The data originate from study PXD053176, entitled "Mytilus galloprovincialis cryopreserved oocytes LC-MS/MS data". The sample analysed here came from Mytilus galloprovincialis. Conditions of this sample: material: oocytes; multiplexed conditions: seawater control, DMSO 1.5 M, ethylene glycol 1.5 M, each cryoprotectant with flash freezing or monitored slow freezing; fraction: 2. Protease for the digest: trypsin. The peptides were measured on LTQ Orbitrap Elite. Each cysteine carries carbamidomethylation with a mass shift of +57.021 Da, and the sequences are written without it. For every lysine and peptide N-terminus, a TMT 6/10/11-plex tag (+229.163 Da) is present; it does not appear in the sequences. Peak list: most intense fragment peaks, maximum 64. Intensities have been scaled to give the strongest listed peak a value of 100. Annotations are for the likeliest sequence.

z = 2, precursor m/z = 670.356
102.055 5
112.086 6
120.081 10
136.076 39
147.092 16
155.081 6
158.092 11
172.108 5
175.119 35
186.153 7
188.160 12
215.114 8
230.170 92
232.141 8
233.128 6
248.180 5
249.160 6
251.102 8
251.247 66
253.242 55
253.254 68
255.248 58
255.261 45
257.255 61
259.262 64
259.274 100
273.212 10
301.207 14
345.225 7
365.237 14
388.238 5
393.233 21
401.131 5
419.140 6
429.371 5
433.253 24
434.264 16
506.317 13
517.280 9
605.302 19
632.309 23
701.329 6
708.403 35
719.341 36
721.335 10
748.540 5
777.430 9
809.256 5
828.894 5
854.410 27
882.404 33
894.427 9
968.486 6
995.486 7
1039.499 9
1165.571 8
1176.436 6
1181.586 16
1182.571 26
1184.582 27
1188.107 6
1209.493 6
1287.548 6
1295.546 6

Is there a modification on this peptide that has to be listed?
No, none.

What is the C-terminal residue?
The residue is arginine (R).

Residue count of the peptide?
A total of 10 residues.

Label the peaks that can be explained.
* 175.119 = y1 +R
* 232.141 = y2 +G
* 345.225 = y3 +L
* 708.403 = y6 +SYI
* 1039.499 = y9 +SED
* 301.207 = b1 +A
* 388.238 = b2 +S
* 517.280 = b3 +E
* 632.309 = b4 +D
* 719.341 = b5 +S
* 882.404 = b6 +Y
* 995.486 = b7 +I
* 158.092 = y1-NH3
* 215.114 = y2-NH3
* 701.329 = b5-H2O
* 273.212 = a1
* 854.410 = a6
* 419.140 = int. SEDS
* 102.055 = immonium E
* 112.086 = immonium R-NH3
* 136.076 = immonium Y
* 230.170 = cleaved tag

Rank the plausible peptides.
ASEDSYILGR
Estimated confidence: 0.99

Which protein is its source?
Putative sodium-coupled neutral amino acid transporter 11 (MGAL_10B052471, A0A8B6E7K3), residues 6 to 15; number of other genes with the same peptide: 1.

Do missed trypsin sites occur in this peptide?
There are none.

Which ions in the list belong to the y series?
y1, y2, y3, y6 and y9.